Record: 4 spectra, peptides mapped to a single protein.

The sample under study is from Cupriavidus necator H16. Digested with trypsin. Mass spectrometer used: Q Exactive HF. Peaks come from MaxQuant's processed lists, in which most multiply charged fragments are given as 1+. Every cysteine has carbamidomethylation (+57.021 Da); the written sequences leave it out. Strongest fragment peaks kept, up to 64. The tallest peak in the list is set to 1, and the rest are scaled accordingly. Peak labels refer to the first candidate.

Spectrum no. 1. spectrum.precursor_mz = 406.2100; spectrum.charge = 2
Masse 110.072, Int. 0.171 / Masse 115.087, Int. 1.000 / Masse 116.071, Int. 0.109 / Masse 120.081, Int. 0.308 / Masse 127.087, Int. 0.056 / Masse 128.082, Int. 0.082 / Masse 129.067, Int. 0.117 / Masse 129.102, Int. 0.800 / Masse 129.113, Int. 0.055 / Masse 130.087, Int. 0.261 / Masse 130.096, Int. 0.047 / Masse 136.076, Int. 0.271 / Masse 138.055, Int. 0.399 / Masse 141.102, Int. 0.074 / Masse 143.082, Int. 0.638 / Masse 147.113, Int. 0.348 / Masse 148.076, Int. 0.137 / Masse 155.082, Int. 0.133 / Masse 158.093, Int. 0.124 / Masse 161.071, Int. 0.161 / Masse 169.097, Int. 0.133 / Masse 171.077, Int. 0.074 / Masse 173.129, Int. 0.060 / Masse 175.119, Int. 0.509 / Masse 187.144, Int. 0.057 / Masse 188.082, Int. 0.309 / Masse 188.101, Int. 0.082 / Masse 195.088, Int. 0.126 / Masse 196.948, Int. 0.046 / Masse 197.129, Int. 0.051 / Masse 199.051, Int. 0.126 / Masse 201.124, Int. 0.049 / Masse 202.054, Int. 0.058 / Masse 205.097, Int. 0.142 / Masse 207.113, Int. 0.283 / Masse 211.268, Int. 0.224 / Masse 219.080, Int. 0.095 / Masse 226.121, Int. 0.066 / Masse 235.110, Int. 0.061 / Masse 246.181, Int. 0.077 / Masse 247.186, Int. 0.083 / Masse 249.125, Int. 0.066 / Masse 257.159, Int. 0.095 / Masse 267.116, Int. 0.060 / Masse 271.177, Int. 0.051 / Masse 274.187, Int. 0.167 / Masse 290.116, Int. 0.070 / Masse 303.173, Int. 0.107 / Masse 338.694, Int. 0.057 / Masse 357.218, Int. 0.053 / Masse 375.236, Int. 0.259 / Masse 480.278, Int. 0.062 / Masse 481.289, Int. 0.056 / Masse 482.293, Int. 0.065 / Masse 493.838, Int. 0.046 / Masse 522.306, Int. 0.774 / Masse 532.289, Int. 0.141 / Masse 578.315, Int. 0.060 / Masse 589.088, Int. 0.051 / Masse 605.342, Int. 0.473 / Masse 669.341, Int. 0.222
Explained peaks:
* 115.09 = a2
* 522.31 = y4
* 143.08 = b2
* 175.12 = y1
* 605.34 = y5-CH4SO
* 120.08 = imm F
* 375.24 = y3
* 669.34 = y5
* 274.19 = y2
* 158.09 = y1-NH3
* 257.16 = y2-NH3
* 290.12 = b3
* 226.12 = b3-CH4SO
* 129.11 = imm R
Proposed peptides:
1. AAM(+15.99)FTVR | high, 99%

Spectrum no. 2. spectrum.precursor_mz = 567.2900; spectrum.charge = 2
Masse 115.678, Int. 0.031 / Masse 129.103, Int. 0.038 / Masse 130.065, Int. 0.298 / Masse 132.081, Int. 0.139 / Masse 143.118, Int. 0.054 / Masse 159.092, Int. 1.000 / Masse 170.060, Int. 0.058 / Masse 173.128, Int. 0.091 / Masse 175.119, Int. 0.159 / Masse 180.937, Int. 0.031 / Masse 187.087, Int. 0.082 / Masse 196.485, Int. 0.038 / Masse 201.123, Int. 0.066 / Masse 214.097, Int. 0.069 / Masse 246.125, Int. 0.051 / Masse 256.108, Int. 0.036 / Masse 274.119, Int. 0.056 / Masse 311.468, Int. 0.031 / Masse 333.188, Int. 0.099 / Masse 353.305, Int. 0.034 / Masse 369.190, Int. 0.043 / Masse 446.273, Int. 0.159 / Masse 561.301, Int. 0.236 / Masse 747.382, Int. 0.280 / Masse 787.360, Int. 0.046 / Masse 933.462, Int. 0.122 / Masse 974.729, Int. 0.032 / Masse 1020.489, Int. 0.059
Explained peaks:
* 159.09 = imm W
* 747.38 = y6
* 561.30 = y5
* 446.27 = y4
* 175.12 = y1
* 933.46 = y7
* 333.19 = y3
* 173.13 = a2
* 201.12 = b2
* 1020.49 = y8
* 274.12 = internal-SW
* 246.13 = internal-SW-CO
* 369.19 = b3-H2O
* 256.11 = internal-SW-H2O
Proposed peptides:
1. LSWWDISAR | high, 99%

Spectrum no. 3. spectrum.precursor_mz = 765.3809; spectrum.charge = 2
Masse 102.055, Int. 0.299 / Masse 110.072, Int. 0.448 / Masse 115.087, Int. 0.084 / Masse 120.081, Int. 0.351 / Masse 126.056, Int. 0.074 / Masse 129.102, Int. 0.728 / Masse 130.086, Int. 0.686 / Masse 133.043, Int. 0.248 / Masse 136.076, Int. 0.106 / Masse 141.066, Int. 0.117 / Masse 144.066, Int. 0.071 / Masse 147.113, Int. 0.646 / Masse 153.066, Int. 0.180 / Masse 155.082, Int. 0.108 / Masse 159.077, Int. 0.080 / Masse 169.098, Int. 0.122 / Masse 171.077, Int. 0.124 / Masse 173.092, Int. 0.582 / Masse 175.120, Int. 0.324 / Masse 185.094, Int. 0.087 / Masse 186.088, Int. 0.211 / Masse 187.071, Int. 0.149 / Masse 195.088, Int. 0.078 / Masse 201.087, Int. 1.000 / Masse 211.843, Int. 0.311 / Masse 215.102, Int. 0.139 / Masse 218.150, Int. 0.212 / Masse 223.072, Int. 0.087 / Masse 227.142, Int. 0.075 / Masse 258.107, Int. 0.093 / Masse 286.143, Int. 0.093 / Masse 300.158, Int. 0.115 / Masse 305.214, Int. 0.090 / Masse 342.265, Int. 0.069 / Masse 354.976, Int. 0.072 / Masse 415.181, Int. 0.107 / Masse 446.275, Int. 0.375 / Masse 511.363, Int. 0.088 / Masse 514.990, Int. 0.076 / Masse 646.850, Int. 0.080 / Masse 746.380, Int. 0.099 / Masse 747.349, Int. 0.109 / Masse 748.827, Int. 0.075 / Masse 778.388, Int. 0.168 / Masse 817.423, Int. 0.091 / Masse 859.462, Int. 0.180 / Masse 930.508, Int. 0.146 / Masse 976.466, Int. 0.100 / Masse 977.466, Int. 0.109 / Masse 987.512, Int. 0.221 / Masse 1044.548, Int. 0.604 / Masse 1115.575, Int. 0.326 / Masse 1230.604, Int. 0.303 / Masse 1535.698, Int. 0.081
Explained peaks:
* 201.09 = b2
* 1044.55 = y11
* 173.09 = a2
* 446.28 = y4
* 1115.58 = y12
* 175.12 = y1
* 1230.60 = y13
* 102.06 = imm E
* 987.51 = y10
* 186.09 = internal-AGG
* 859.46 = y8
* 930.51 = y9
* 300.16 = b3
* 415.18 = b4
* 746.38 = y7
Proposed peptides:
1. AEVDAGGALNADGTLR | high, 99%

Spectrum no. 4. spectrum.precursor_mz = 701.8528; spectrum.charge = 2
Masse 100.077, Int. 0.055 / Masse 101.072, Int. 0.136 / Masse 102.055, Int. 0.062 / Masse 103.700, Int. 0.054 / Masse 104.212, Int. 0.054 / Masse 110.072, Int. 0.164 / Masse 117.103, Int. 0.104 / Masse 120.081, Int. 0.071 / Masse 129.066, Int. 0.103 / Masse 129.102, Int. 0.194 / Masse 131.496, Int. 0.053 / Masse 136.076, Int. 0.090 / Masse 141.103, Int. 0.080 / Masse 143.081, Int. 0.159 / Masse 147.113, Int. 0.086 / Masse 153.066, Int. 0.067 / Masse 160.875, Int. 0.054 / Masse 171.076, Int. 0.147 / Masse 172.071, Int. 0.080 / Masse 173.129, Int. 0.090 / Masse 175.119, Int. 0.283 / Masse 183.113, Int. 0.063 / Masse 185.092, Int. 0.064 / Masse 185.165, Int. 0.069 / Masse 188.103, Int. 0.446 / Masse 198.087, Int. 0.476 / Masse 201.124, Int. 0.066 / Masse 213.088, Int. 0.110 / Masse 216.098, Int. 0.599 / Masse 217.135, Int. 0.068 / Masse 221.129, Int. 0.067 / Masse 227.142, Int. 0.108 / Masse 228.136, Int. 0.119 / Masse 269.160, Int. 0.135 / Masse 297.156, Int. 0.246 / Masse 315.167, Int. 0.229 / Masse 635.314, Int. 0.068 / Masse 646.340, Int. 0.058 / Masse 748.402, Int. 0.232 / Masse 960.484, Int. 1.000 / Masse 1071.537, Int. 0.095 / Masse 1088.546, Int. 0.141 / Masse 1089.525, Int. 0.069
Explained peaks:
* 960.48 = y8
* 216.10 = b2
* 198.09 = b2-H2O
* 188.10 = a2
* 175.12 = y1
* 297.16 = b3-H2O
* 748.40 = y6
* 315.17 = b3
* 1088.55 = y9
* 101.07 = imm Q
* 228.14 = internal-VQ
* 213.09 = internal-PD
* 173.13 = internal-TV-CO
* 635.31 = y5
* 201.12 = internal-TV
* 185.09 = internal-PD-CO
* 183.11 = internal-TV-H2O
* 102.06 = imm E
Proposed peptides:
1. NTVQPDLSMIER | high, 99%

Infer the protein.
Outer membrane receptor, TonB dependent (fhuE, Q0K0L0).

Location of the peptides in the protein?
NTVQPDLSMIER (169-180), AEVDAGGALNADGTLR (228-243), LSWWDISAR (485-493), AAMFTVR (751-757).

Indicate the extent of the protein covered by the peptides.
Sequence coverage: 44/760 residues, 6%.